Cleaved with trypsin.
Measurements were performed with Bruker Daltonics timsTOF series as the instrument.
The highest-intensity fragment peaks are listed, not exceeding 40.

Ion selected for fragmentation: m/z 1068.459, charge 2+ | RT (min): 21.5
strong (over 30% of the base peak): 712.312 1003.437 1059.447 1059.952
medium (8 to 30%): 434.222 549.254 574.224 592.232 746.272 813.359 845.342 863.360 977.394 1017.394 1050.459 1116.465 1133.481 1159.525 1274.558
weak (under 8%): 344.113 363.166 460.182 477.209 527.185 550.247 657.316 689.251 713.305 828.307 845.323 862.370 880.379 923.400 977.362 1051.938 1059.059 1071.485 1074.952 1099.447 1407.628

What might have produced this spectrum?
QYANDNGVDGVW[+3.9949]TYDDATK 0.90

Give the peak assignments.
[(363.166, "b3"), (434.222, "y4"), (460.182, "b4-NH3"), (477.209, "b4"), (549.254, "y5"), (574.224, "b5-H2O"), (592.232, "b5"), (689.251, "b6-NH3"), (712.312, "y6"), (746.272, "b7-NH3"), (813.359, "y7"), (845.342, "b8-NH3"), (862.370, "b8"), (977.394, "b9"), (1003.437, "y8"), (1017.394, "b10-NH3"), (1059.447, "precursor-H2O 2+"), (1059.952, "precursor-NH3 2+"), (1116.465, "b11-NH3"), (1133.481, "b11"), (1159.525, "y10"), (1274.558, "y11")]

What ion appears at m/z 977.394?
The peak at m/z 977.394 is assigned to b9, which represents the first 9 residues (QYANDNGVD), charge 1+.